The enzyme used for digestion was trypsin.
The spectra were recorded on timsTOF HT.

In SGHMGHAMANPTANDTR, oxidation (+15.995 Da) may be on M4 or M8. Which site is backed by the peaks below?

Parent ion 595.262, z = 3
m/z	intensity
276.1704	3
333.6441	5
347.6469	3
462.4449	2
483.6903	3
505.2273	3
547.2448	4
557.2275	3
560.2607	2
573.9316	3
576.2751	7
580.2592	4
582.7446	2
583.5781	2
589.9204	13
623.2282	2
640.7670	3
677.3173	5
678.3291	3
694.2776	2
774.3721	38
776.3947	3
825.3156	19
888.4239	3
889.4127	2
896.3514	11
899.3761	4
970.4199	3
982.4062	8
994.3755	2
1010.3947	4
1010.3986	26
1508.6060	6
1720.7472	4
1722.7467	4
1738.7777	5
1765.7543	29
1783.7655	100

The modification must be on M4, not on M8, to fit b6 at 623.2282 and b7 at 694.2776. The location is M4: SGHM(ox)GHAMANPTANDTR.

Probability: 0.98
Fragment ions: 276.1704 = y2; 505.2273 = y4; 547.2448 = y15^3; 576.2751 = y5; 623.2282 = b6; 677.3173 = y6; 694.2776 = b7; 774.3721 = y7; 825.3156 = b8; 888.4239 = y8; 896.3514 = b9; 982.4062 = a10; 1010.3947 = b10; 1508.6060 = b15; 1783.7655 = prec